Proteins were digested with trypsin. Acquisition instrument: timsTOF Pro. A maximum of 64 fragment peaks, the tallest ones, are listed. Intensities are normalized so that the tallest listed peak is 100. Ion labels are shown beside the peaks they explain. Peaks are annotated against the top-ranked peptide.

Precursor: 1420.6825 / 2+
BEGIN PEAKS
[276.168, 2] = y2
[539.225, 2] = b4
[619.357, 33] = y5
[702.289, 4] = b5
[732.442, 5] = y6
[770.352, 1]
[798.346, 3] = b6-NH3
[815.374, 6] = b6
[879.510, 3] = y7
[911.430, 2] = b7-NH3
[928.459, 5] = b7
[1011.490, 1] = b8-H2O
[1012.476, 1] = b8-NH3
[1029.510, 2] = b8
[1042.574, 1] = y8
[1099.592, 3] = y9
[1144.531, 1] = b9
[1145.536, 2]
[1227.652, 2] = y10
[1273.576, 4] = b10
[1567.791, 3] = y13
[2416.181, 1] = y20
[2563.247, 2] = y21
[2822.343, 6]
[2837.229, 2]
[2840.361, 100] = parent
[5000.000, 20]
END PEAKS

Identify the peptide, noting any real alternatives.
NYFNYLLTDEPQDQGYFIPFVTR (prob. 0.99)

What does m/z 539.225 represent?
You are looking at b4 at m/z 539.225, which corresponds to the first 4 residues (NYFN), charge 1+.

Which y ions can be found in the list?
y2, y5, y6, y7, y8, y9, y10, y13, y20 and y21.

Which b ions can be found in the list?
b4, b5, b6, b7, b8, b9 and b10.